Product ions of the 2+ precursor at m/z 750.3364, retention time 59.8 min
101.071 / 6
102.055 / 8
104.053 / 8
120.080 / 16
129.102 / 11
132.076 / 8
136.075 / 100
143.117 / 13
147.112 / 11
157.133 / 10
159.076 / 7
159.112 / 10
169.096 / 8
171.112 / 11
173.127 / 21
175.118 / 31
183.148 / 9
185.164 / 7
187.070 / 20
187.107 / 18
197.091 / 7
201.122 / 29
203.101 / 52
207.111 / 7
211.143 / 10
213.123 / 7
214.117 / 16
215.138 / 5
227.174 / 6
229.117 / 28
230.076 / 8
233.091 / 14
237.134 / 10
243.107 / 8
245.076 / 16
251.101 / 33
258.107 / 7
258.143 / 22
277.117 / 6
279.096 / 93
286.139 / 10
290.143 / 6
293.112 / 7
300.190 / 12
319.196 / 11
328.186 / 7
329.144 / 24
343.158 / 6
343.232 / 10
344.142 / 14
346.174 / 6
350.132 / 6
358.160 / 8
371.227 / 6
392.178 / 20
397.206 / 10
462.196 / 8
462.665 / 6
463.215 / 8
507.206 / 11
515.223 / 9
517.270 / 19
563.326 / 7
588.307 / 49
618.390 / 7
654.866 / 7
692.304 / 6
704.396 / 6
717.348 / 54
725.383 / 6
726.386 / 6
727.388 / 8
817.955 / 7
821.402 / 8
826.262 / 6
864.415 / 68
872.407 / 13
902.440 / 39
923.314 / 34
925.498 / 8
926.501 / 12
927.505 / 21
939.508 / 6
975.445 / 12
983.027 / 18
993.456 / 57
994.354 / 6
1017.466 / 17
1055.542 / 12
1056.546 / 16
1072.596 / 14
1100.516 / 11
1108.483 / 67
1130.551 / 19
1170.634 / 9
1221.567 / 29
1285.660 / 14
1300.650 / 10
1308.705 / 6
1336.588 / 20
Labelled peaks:
175.118 → y1
290.143 → y2
517.270 → y4
588.307 → y5
717.348 → y6
864.415 → y7
993.456 → y8
1108.483 → y9
1221.567 → y10
1336.588 → y11
279.096 → b2
392.178 → b3
507.206 → b4
975.445 → y8-H2O
251.101 → a2
201.122 → internal-DL-CO
229.117 → internal-DL
245.076 → internal-DE
277.117 → internal-EF
343.158 → internal-NLD
344.142 → internal-DLD
358.160 → internal-LDE
462.196 → internal-FEAN
102.055 → imm. E
120.080 → imm. F
136.075 → imm. Y
ID: YDLDEFEANLDR (0.99)
PTMs: none
Precursor error: +0.4 ppm
Explained intensity: 49%
Bonds covered: 10 of 11
From protein: Uncharacterized protein LOC116295159 (LOC116295159, A0A6P8HTM5)
Residues: 39-50
Observed mass: 1498.658 Da
Residues whose order the peaks leave open: N9-L10

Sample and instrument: The biological material was derived from Actinia fragacea. Enzyme used for proteolysis: trypsin. Instrument for these spectra: Q Exactive HF.